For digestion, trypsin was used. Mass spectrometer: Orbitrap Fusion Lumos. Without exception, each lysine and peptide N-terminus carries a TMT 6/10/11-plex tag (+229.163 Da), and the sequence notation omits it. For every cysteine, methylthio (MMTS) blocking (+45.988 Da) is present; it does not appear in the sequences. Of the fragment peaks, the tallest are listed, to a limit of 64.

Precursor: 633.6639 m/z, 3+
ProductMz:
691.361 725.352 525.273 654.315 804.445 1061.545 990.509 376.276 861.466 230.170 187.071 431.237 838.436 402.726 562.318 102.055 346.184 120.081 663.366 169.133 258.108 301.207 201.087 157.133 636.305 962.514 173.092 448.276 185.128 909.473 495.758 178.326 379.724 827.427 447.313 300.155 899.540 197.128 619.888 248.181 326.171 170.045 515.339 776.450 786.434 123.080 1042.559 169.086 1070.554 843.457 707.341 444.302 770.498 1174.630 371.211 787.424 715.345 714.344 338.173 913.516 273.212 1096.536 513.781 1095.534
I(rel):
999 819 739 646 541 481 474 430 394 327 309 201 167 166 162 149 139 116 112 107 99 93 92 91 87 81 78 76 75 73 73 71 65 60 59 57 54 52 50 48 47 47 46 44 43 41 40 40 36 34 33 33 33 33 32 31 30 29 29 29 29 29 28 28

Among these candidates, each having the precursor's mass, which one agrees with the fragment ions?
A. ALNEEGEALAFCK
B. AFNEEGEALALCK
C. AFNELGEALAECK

C.

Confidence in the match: near certain
Explained peaks:
* 376.28 = y1
* 525.27 = y2
* 654.32 = y3
* 725.35 = y4
* 838.44 = y5
* 909.47 = y6
* 1095.53 = y8
* 301.21 = b1
* 448.28 = b2
* 562.32 = b3
* 691.36 = b4
* 804.45 = b5
* 861.47 = b6
* 990.51 = b7
* 1061.55 = b8
* 1174.63 = b9
* 636.31 = y3-18
* 707.34 = y4-18
* 786.43 = b5-18
* 787.42 = b5-17
* 843.46 = b6-18
* 273.21 = a1
* 663.37 = a4
* 776.45 = a5
* 962.51 = a7
* 157.13 = int AL-28
* 173.09 = int EA-28
* 185.13 = int AL
* 187.07 = int GE
* 201.09 = int EA
* 258.11 = int GEA
* 300.16 = int ELG
* 102.06 = Imm-E
* 120.08 = Imm-F
* 230.17 = intact tag
* 1096.54 = y8 13C